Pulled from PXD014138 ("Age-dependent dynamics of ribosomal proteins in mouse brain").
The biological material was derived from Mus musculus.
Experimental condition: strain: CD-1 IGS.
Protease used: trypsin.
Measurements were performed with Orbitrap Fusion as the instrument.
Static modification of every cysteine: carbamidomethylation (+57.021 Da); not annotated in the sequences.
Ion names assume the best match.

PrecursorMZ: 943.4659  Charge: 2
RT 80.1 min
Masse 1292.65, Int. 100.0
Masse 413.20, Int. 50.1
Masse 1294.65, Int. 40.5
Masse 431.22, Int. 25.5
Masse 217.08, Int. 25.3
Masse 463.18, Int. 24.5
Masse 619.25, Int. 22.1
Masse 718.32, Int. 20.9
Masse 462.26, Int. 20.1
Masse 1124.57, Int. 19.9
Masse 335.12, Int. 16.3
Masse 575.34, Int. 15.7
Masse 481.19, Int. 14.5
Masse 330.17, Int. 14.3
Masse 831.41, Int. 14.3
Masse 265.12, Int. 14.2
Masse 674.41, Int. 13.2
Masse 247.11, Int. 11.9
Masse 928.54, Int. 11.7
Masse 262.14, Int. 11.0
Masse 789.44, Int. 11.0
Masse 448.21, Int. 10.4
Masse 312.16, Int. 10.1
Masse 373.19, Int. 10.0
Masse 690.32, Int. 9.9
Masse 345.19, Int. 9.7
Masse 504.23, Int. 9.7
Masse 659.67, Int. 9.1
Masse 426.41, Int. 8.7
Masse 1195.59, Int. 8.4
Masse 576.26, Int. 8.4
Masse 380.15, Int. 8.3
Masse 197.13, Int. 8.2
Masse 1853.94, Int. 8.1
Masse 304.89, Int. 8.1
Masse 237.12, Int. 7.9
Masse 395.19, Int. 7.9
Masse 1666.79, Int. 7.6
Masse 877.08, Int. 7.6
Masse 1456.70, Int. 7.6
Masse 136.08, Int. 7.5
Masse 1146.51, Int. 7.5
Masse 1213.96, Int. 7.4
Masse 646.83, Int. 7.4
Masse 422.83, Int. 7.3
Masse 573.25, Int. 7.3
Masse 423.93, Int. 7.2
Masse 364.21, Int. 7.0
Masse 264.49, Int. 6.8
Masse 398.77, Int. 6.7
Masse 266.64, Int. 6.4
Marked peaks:
- 262.14: y2+ +DK
- 462.26: y4+ +SI
- 575.34: y5+ +I
- 674.41: y6+ +V
- 789.44: y7+ +D
- 1124.57: y10+ +GFM
- 1195.59: y11+ +A
- 1292.65: y12+ +P
- 646.83: y12++
- 217.08: b2+ +TD
- 330.17: b3+ +I
- 431.22: b4+ +T
- 312.16: b3-H2O+
- 413.20: b4-H2O+
- 576.26: b5-H2O+
- 237.12: internal TY-CO
- 247.11: internal TY-H2O
- 265.12: internal TY
- 373.19: internal PAGF
- 504.23: internal PAGFM
- 619.25: internal PAGFMD
- 136.08: imm(Y)
Proposed peptides:
  TDITYPAGFMDVISIDK (99%)
Chemical formula: C85H132N18O28S
Theoretical neutral mass: 1884.9179 Da
Share of listed intensity explained: 57%
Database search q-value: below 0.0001
Measured neutral mass: 1884.917 Da
Stretches of unproven order: T1-D2, G8-M10, S14-I15, D16-K17